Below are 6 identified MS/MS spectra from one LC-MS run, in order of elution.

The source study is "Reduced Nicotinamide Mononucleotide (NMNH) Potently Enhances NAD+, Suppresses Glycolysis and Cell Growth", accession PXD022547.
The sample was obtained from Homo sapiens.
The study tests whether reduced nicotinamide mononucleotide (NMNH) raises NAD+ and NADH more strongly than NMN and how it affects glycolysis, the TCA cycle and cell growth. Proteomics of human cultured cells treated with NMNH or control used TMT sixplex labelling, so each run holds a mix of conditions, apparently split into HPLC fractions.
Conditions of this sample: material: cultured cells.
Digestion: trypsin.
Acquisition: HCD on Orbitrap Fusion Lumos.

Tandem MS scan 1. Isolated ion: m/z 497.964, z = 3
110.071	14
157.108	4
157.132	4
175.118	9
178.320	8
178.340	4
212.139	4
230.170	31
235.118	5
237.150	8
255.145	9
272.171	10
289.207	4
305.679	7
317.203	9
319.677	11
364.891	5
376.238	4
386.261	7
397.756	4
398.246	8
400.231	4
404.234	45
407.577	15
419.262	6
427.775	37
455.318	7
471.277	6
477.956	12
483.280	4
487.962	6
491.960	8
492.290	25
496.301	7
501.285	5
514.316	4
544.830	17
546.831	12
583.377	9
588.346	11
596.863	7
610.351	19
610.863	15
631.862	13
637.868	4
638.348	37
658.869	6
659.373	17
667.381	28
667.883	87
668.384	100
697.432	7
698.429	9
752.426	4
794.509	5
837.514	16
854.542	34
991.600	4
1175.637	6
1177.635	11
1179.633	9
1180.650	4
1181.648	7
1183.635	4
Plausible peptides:
  [TMT6plex]-SSPHPK[TMT6plex]QPR (0.99)
PTMs: a TMT 6/10/11-plex tag on the N-terminus and a TMT 6/10/11-plex tag on K6
Molecular formula: C60[13C]8H112N18[15N]2O17
Explained intensity: 50%
Cleavages seen: 7 of 8
Observed mass: 1490.870 Da
Peak labels:
110.071	imm(H)
157.108	y(1)-H2O
175.118	y(1)
230.170	cleaved tag
235.118	internal PH
255.145	y(2)-NH3
272.171	y(2)
289.207	a(1)
317.203	b(1)
319.677	b(4) 2+
376.238	a(2)
400.231	y(3)
404.234	b(2)
419.262	y(5)-NH3 2+
427.775	y(5) 2+
455.318	internal PK[TMT6plex]
483.280	b(3)-H2O
491.960	precursor-H2O 3+
492.290	precursor-NH3 3+
496.301	y(6) 2+
501.285	b(3)
544.830	y(7) 2+
546.831	b(6) 2+
583.377	internal PK[TMT6plex]Q
588.346	y(8) 2+
610.351	a(4)
610.863	b(7) 2+
638.348	b(4)
837.514	y(5)-NH3
854.542	y(5)
991.600	y(6)

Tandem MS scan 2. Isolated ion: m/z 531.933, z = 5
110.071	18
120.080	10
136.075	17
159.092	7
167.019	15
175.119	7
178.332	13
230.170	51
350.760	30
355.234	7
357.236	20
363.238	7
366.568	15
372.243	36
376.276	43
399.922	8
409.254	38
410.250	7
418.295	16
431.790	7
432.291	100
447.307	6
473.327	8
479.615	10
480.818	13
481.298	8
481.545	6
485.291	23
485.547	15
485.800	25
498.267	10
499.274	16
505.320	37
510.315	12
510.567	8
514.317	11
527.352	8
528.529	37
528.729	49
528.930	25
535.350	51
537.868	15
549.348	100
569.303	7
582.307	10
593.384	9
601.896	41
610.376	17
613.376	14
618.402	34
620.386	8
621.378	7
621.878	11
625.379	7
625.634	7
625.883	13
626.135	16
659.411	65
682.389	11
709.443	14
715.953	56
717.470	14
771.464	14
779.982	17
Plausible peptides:
  [TMT6plex]-IK[TMT6plex]YPHQLDQK[TMT6plex]VLEK[TMT6plex] (0.99)
PTMs: a TMT 6/10/11-plex tag on the N-terminus, a TMT 6/10/11-plex tag on K2, a TMT 6/10/11-plex tag on K10 and a TMT 6/10/11-plex tag on K14
Molecular formula: C112[13C]16H211N25[15N]4O30
Explained intensity: 65%
Cleavages seen: 12 of 13
Observed mass: 2654.629 Da
Peak labels:
110.071	imm(H)
136.075	imm(Y)
230.170	cleaved tag
350.760	b(2) 2+
366.568	b(5) 3+
376.276	y(1)
409.254	b(6) 3+
432.291	b(3) 2+
480.818	b(4) 2+
485.291	b(8) 3+
505.320	y(2)
528.529	precursor-NH3 5+
528.729	precursor-NH3 5+ M+1
528.930	precursor-NH3 5+ M+2
537.868	y(5) 2+
549.348	b(5) 2+
593.384	y(6)-NH3 2+
601.896	y(6) 2+
613.376	b(6) 2+
618.402	y(3)
659.411	y(7) 2+
715.953	y(8) 2+
717.470	y(4)
771.464	y(9)-NH3 2+
779.982	y(9) 2+

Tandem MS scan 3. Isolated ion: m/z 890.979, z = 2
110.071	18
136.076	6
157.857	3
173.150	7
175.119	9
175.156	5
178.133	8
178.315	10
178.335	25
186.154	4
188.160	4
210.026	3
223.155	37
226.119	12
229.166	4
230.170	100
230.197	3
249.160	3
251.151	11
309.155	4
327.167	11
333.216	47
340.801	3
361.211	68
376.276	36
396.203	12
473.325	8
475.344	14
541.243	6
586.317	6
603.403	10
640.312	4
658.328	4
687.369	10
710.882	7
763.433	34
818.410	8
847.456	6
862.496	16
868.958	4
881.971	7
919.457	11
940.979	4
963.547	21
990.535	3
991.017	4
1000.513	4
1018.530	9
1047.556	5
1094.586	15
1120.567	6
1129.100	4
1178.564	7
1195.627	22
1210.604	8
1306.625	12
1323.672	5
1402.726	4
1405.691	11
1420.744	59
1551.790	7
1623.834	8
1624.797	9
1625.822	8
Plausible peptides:
  [TMT6plex]-MPQTMTVC[Carbamidomethyl]QVK[TMT6plex] (0.99)
PTMs: a TMT 6/10/11-plex tag on the N-terminus, carbamidomethylation on C8 and a TMT 6/10/11-plex tag on K11
Molecular formula: C70[13C]8H135N17[15N]2O21S3
Explained intensity: 68%
Cleavages seen: 10 of 10
Observed mass: 1779.943 Da
Peak labels:
226.119	internal PQ
230.170	cleaved tag
309.155	internal PQT-H2O
327.167	internal PQT
333.216	a(1)
361.211	b(1)
376.276	y(1)
475.344	y(2)
586.317	b(3)
603.403	y(3)
687.369	b(4)
710.882	y(10) 2+
763.433	y(4)
818.410	b(5)
862.496	y(5)
881.971	precursor-H2O 2+
919.457	b(6)
963.547	y(6)
990.535	a(7)
1000.513	b(7)-H2O
1018.530	b(7)
1094.586	y(7)
1178.564	b(8)
1195.627	y(8)
1306.625	b(9)
1323.672	y(9)
1402.726	y(10)-H2O
1405.691	b(10)
1420.744	y(10)

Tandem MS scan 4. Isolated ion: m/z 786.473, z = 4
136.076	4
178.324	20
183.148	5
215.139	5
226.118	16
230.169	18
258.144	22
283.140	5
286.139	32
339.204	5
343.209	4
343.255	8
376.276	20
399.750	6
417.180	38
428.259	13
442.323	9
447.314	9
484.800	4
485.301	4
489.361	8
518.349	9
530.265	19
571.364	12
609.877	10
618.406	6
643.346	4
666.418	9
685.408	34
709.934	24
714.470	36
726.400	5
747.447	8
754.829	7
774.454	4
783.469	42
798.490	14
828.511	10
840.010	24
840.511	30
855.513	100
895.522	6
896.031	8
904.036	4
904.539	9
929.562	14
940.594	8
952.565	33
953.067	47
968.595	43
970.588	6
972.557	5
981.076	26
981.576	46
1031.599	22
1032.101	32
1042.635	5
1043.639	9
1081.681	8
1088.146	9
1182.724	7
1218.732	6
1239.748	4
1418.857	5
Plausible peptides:
  [TMT6plex]-IVENLGILTGPQLFSLNK[TMT6plex]EELK[TMT6plex] (0.99)
PTMs: a TMT 6/10/11-plex tag on the N-terminus, a TMT 6/10/11-plex tag on K18 and a TMT 6/10/11-plex tag on K22
Molecular formula: C136[13C]12H247N30[15N]3O40
Explained intensity: 70%
Cleavages seen: 20 of 21
Observed mass: 3141.863 Da
Peak labels:
215.139	internal LT
226.118	internal PQ
230.169	cleaved tag
283.140	internal GPQ
339.204	internal PQL
343.255	b(1)
376.276	y(1)
442.323	b(2)
489.361	y(2)
571.364	b(3)
609.877	y(6) 2+
618.406	y(3)
666.418	y(7) 2+
685.408	b(4)
709.934	y(8) 2+
747.447	y(4)
783.469	y(9) 2+
798.490	b(5)
840.010	y(10) 2+
840.511	y(10) 2+ M+1
855.513	b(6)
895.522	y(11)-NH3 2+
896.031	y(11)-NH3 2+ M+1
904.036	y(11) 2+
904.539	y(11) 2+ M+1
952.565	y(12) 2+
953.067	y(12) 2+ M+1
968.595	b(7)
972.557	y(13)-NH3 2+
981.076	y(13) 2+
981.576	y(13) 2+ M+1
1031.599	y(14) 2+
1032.101	y(14) 2+ M+1
1081.681	b(8)
1088.146	y(15) 2+
1182.724	b(9)
1239.748	b(10)
1418.857	y(8)

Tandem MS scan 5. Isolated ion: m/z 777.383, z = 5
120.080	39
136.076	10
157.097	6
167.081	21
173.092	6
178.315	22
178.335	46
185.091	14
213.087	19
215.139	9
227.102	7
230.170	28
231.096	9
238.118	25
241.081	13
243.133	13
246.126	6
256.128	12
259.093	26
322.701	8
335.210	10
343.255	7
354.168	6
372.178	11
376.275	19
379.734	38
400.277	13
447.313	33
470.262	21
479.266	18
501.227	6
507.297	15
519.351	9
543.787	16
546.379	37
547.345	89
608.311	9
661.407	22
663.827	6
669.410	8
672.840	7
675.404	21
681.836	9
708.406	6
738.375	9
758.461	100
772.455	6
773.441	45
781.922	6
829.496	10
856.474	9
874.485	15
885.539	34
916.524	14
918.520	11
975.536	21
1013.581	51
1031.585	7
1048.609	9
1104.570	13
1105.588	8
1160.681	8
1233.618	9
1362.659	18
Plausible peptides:
  [TMT6plex]-IGFPETTEEELEEIASENSDC[Carbamidomethyl]IFPSAPDVK[TMT6plex]A (0.99)
PTMs: a TMT 6/10/11-plex tag on the N-terminus, carbamidomethylation on C21 and a TMT 6/10/11-plex tag on K30
Molecular formula: C164[13C]8H266N36[15N]2O61S
Explained intensity: 71%
Cleavages seen: 16 of 30
Observed mass: 3881.879 Da
Peak labels:
120.080	imm(F)
157.097	internal PS-CO
167.081	internal PS-H2O
185.091	internal PS
213.087	internal PD
215.139	internal EL-CO
227.102	internal PE
230.170	cleaved tag
231.096	internal ET
238.118	internal PSA-H2O
241.081	internal EE-H2O
243.133	internal EL
256.128	internal PSA
259.093	internal EE
343.255	b(1)
354.168	internal EEL-H2O
372.178	internal EEL
379.734	y(5) 2+
400.277	b(2)
447.313	y(2)
507.297	y(8) 2+
519.351	a(3)
546.379	y(3)
547.345	b(3)
661.407	y(4)
669.410	internal PDVK[TMT6plex]
758.461	y(5)
773.441	b(5)
829.496	y(6)
856.474	b(6)-H2O
874.485	b(6)
916.524	y(7)
975.536	b(7)
1013.581	y(8)
1104.570	b(8)
1233.618	b(9)
1362.659	b(10)

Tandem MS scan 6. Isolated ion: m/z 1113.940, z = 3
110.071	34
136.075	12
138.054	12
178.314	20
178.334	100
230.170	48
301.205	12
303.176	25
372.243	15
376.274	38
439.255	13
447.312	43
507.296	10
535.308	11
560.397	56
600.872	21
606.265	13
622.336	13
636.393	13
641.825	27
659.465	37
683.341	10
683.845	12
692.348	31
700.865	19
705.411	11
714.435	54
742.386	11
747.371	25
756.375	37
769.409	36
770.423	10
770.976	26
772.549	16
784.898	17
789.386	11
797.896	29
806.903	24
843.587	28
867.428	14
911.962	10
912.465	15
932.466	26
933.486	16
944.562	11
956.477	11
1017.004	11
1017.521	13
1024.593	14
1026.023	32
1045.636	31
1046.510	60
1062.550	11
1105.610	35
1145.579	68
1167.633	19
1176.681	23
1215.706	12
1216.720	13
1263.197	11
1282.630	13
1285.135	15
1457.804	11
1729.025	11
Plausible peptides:
  [TMT6plex]-AAYSFYNVHTQTPLLDLMSDALVLAK[TMT6plex] (0.99)
PTMs: a TMT 6/10/11-plex tag on the N-terminus and a TMT 6/10/11-plex tag on K26
Molecular formula: C148[13C]8H245N33[15N]2O43S
Explained intensity: 62%
Cleavages seen: 22 of 25
Observed mass: 3338.798 Da
Peak labels:
110.071	imm(H)
136.075	imm(Y)
230.170	cleaved tag
301.205	b(1)
372.243	b(2)
376.274	y(1)
439.255	internal PLLD
447.312	y(2)
535.308	b(3)
560.397	y(3)
622.336	b(4)
636.393	y(10)-H2O 2+
641.825	b(9) 2+
659.465	y(4)
683.341	b(10)-H2O 2+
683.845	b(10)-NH3 2+
692.348	b(10) 2+
747.371	b(11)-H2O 2+
756.375	b(11) 2+
769.409	b(5)
772.549	y(5)
797.896	b(12)-H2O 2+
806.903	b(12) 2+
843.587	y(6)
911.962	b(14) 2+
912.465	b(14) 2+ M+1
932.466	b(6)
1017.004	b(16)-H2O 2+
1017.521	b(16)-NH3 2+
1026.023	b(16) 2+
1045.636	y(8)
1046.510	b(7)
1145.579	b(8)
1176.681	y(9)
1282.630	b(9)